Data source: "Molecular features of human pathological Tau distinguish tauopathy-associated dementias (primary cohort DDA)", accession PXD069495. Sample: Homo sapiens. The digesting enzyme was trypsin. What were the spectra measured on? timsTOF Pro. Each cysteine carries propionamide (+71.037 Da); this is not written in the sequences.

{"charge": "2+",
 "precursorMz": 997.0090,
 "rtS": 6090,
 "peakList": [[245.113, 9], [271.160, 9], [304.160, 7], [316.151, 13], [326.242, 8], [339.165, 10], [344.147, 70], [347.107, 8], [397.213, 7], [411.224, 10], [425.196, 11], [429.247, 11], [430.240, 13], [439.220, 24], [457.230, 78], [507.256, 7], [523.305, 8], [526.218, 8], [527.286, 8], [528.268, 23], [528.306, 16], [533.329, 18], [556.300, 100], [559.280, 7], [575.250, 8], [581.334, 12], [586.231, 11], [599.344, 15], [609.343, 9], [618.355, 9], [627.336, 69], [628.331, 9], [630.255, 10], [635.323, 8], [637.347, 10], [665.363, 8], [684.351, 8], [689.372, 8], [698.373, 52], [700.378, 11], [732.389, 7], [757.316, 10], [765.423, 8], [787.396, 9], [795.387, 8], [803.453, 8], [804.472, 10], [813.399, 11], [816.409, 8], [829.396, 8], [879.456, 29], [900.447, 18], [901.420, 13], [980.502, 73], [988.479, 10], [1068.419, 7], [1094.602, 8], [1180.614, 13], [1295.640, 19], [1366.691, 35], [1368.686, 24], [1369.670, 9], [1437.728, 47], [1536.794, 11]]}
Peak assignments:
| m/z | ion |
|---|---|
| 316.151 | a(3) |
| 326.242 | LLV internal |
| 344.147 | b(3) |
| 439.220 | b(4)-H2O |
| 457.230 | b(4) |
| 528.306 | a(5) |
| 533.329 | y(5) |
| 556.300 | b(5) |
| 599.344 | a(6) |
| 627.336 | b(6) |
| 698.373 | b(7) |
| 765.423 | y(7) |
| 795.387 | b(8)-H2O |
| 813.399 | b(8) |
| 879.456 | y(8) |
| 980.502 | y(9) |
| 1180.614 | y(11) |
| 1295.640 | y(12) |
| 1366.691 | y(13) |
| 1437.728 | y(14) |
| 1536.794 | y(15) |
Best hit: N[+0.9840]DLLVAADSITNTMSSLVK (firm)
Mods: deamidation on N1 | Molecular formula: C84H145N21O32S | Precursor mass error: -2.5 ppm | Matched intensity: 63% | Bond coverage: 10 of 18 | Precursor neutral mass: 1992.003 Da | Residues whose order the peaks leave open: N1-L3, S9-I10, T13-M14, S15-K19